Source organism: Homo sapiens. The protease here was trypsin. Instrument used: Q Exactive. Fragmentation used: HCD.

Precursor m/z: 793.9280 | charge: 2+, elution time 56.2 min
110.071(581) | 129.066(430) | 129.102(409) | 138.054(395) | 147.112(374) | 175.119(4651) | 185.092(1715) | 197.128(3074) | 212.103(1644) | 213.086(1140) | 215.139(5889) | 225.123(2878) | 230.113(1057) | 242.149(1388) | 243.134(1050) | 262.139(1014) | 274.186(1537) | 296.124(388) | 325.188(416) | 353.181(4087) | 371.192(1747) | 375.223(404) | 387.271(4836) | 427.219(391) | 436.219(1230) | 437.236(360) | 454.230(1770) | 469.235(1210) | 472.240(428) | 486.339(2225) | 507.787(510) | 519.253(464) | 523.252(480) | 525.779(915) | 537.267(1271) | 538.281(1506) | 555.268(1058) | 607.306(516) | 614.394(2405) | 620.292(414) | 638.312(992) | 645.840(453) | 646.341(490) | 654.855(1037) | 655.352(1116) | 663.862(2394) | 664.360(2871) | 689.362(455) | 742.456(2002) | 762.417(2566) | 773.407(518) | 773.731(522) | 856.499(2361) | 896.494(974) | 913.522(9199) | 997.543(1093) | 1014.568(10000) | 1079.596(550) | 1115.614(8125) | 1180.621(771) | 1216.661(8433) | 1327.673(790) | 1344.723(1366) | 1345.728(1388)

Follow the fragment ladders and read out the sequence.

At charge 2+, a precursor m/z of 793.9280 gives a neutral mass of 1585.841 Da.

From a start of water plus a proton (19.018), the y ions read from the C-terminal end:
y1 175.119: +156.101 = R
y2 274.186: +99.067 = V
y3 387.271: +113.085 = L/I
y4 486.339: +99.068 = V
y5 614.394: +128.055 = Q
y6 742.456: +128.062 = Q
y7 856.499: +114.043 = N
y8 913.522: +57.023 = G
y9 1014.568: +101.046 = T
y10 1115.614: +101.046 = T
y11 1216.661: +101.047 = T
y12 1344.723: +128.062 = Q
Delta (MH+ - last y): 242.13 = maybe E + L/I, or K + N; order not shown

Reading from the N-terminal end, the b series starts at a proton (1.007):
b2 243.134: +242.127 = maybe E + L/I, or K + N; order not shown
b3 371.192: +128.058 = Q
b4 472.240: +101.048 = T

These steps get as far as [gap 242.127]QTTTGNQQVLVR, leaving the gaps open. L = Leu or Ile.

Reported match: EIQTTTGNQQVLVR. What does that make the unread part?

242.127: EI, 242.127 by calculation
Calculated mass 1585.842 Da; observed 1585.841 Da.

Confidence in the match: 99%
Explained peaks: {"y1": 175.12, "int(QT-H2O)": 212.10, "a2": 215.14, "b2-H2O": 225.12, "int(QT)": 230.11, "int(IQ)": 242.15, "b2": 243.13, "y2": 274.19, "b3-H2O": 353.18, "b3": 371.19, "y3": 387.27, "b4-H2O": 454.23, "b4": 472.24, "y4": 486.34, "y9++": 507.79, "y5": 614.39, "y12-H2O++": 663.86, "y12-H2O++ isotope": 664.36, "y6": 742.46, "y7": 856.50, "y8-NH3": 896.49, "y8": 913.52, "y9-NH3": 997.54, "y9": 1014.57, "y10": 1115.61, "y11": 1216.66, "y12": 1344.72, "y12 isotope": 1345.73}